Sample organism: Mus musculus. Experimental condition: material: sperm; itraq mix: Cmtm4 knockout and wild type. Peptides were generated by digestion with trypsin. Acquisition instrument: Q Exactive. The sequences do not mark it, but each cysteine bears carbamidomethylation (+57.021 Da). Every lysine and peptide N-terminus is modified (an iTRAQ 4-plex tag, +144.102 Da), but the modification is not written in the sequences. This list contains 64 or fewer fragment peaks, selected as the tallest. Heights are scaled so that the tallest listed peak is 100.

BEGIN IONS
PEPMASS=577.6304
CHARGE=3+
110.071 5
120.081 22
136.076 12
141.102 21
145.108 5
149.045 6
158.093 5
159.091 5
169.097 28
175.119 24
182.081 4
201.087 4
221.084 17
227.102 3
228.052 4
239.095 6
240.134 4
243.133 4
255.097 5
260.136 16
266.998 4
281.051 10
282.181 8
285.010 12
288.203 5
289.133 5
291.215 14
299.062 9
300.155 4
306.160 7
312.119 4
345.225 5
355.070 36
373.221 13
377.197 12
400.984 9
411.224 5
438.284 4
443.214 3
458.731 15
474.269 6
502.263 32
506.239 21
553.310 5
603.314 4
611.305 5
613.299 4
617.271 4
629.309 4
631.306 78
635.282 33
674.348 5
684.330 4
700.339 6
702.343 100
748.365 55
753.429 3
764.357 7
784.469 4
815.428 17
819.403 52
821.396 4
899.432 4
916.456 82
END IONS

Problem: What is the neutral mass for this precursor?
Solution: Mass (neutral) 1729.869 Da, computed as (m/z − 1.00728) × 3.

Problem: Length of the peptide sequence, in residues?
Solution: Residues: 14.

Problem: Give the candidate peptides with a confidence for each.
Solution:
  DLEEALPALEEAMR | firm, 99%

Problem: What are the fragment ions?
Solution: {"141.102": "internal PA-CO", "145.108": "cleaved tag", "158.093": "y(1)-NH3", "169.097": "internal PA", "175.119": "y(1)", "201.087": "internal EA", "243.133": "internal LE", "260.136": "b(1)", "282.181": "internal ALP", "289.133": "y(2)-NH3", "306.160": "y(2)", "345.225": "a(2)", "373.221": "b(2)", "377.197": "y(3)", "411.224": "internal EALP", "443.214": "internal LEEA", "458.731": "y(8)++", "474.269": "a(3)", "502.263": "b(3)", "506.239": "y(4)", "603.314": "a(4)", "611.305": "internal PALEEA", "613.299": "b(4)-H2O", "617.271": "y(5)-H2O", "631.306": "b(4)", "635.282": "y(5)", "674.348": "a(5)", "684.330": "b(5)-H2O", "702.343": "b(5)", "748.365": "y(6)", "815.428": "b(6)", "819.403": "y(7)", "899.432": "y(8)-NH3", "916.456": "y(8)"}

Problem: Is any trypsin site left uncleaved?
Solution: There are none.

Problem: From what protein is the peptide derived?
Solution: Dynein axonemal heavy chain 2 (Dnah2, P0C6F1), residues 3116 to 3129.

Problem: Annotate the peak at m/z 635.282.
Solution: The ion y(5) accounts for m/z 635.282: the last 5 residues (EEAMR), charge 1+.